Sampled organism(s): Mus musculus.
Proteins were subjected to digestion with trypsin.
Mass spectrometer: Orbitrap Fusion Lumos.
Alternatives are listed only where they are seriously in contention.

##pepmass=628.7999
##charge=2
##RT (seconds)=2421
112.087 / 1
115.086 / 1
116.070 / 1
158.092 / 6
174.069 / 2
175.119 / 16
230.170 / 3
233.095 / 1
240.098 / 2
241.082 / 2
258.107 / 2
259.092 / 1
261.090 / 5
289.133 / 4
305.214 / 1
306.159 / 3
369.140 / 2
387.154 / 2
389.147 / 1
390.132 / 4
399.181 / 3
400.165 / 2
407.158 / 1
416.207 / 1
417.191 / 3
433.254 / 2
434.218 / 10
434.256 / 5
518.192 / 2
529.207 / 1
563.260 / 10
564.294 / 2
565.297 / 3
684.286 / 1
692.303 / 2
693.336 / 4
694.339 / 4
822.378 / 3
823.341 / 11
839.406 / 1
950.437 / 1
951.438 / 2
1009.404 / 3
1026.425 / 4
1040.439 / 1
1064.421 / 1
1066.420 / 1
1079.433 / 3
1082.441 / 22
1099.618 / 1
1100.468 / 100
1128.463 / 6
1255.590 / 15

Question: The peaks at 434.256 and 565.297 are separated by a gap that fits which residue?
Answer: Observed 131.041, residue mass 131.040, matched to methionine (M).

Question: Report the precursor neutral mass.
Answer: Neutral mass: 1255.585 Da; formula: (m/z − 1.00728) × 2.

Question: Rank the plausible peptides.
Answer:
1. (+304.21)-EMEEQMR, 0.99

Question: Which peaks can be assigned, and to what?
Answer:
y1+ 175.12
y2+ 306.16
y3+ 434.22
y4+ 563.26
y5+ 692.30
y6+ 823.34
b1+ 434.26
b2+ 565.30
b3+ 694.34
b5+ 951.44
y1-NH3+ 158.09
y2-NH3+ 289.13
y3-H2O+ 416.21
y3-NH3+ 417.19
internal EQM 389.15
internal MEE 390.13
internal MEEQ 518.19
Imm-R-NH3 112.09
whole tag 305.21

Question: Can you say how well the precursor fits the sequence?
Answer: Using the theoretical m/z of 628.8004, one obtains an error of -0.7 ppm.

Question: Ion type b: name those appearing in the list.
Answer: b1, b2, b3 and b5.

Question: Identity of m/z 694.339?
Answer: The signal at m/z 694.339 is annotated b3+: the first 3 residues (EME), charge 1+.